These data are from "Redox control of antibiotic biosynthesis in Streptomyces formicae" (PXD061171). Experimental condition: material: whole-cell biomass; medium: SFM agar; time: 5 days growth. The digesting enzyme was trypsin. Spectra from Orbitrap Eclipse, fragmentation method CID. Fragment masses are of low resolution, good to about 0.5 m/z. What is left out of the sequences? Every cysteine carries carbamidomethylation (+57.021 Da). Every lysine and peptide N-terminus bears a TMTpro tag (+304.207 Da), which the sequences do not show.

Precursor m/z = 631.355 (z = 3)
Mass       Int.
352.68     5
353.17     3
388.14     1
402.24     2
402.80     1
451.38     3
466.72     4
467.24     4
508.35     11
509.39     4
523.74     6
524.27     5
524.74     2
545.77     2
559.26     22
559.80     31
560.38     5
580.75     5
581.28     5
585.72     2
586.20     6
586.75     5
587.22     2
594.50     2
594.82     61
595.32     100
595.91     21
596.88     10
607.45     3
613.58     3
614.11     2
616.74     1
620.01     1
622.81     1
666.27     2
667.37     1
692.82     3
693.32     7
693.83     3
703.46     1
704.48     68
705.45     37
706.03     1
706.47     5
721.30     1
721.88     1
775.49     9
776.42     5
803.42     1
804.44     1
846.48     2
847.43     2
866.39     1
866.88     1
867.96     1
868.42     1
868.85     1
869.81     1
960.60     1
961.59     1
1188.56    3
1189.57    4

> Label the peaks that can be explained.
ion	m/z
y1 +K	451.38
y2 +G	508.35
y3 +V	607.45
y4 +P	704.48
y5 +A	775.49
y6 +A	846.48
b5^2	466.72
b6^2 +N	523.74
b7^2 +A	559.26
b8 +A	1188.56
b8^2	594.82
b10^2 +PV	692.82
y2 M+1	509.39
y4 M+1	705.45
y5 M+1	776.42

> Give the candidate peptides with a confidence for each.
TPYHENAAPVGK
Confidence in the match: confident